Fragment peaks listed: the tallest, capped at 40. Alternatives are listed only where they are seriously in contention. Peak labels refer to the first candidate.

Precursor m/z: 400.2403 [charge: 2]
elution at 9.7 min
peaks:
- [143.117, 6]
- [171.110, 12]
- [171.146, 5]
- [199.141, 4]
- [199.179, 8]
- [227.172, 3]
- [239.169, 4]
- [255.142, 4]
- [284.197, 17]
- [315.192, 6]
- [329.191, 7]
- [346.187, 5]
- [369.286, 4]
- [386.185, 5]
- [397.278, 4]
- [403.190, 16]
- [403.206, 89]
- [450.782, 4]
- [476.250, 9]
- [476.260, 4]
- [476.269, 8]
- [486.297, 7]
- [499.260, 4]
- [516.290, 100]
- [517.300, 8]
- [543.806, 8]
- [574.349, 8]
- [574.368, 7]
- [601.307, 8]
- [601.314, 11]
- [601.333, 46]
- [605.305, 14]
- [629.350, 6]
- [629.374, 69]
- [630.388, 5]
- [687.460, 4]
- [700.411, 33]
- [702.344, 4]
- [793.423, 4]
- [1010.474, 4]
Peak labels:
- 346.187: y3
- 403.206: y4
- 516.290: y5
- 629.374: y6
- 315.192: y6++
- 700.411: y7
- 171.110: b2
- 284.197: b3
- 397.278: b4
- 499.260: y5-NH3
- 143.117: a2
- 369.286: a4
Top hit: VAIIGGNR (prob. 70%); or VAILGGNR (prob. 25%)
The sequence fits with Ile and with Leu.

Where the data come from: Enzyme used for proteolysis: trypsin. The mass spectrometer used for acquisition was Q Exactive HF.